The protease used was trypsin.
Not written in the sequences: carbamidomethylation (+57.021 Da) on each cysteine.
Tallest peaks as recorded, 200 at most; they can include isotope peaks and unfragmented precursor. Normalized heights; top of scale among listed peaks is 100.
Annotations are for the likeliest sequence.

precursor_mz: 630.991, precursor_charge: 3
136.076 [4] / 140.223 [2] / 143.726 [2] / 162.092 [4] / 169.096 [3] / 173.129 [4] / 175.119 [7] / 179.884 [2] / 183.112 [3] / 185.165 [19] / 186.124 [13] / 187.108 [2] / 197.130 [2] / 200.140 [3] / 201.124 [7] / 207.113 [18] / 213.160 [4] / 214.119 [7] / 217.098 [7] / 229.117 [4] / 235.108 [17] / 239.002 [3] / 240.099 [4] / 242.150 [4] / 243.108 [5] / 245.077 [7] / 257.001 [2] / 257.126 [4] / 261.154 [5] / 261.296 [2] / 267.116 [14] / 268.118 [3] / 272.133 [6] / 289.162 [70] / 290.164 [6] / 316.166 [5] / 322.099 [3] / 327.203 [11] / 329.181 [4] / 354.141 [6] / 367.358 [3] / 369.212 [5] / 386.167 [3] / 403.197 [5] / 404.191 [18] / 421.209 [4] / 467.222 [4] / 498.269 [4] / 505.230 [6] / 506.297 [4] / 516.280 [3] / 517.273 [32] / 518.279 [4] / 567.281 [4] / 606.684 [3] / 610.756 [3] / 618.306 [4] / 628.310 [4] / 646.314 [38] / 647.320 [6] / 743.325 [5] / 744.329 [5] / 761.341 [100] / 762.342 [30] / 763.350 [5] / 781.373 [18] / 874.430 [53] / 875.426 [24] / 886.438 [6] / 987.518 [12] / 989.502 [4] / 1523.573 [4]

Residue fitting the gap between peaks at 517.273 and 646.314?
The gap equals 129.041 and corresponds to glutamate (E), which has a residue mass of 129.043.

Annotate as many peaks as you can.
- 175.119: y1
- 289.162: y2
- 404.191: y3
- 517.273: y4
- 646.314: y5
- 761.341: y6
- 874.430: y7
- 987.518: y8
- 235.108: b2
- 421.209: b4
- 272.133: y2-17
- 628.310: y5-18
- 743.325: y6-18
- 744.329: y6-17
- 217.098: b2-18
- 316.166: b3-18
- 403.197: b4-18
- 516.280: b5-18
- 886.438: b8-18
- 207.113: a2
- 169.096: int. SV-18
- 173.129: int. SL-28
- 183.112: int. SL-18
- 187.108: int. SV
- 201.124: int. SL
- 229.117: int. LD
- 242.150: int. LQ
- 243.108: int. QN
- 245.077: int. DE
- 257.126: int. QQ
- 329.181: int. SLQ
- 290.164: y2 13C
- 518.279: y4 13C
- 647.320: y5 13C
- 762.342: y6 13C
- 763.350: y6 13C2
- 875.426: y7 13C

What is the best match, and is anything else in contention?
FSVSLQQNLLDELDNR (99%)

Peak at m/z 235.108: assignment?
The identity of the m/z 235.108 peak is b2: the first 2 residues (FS), charge 1+.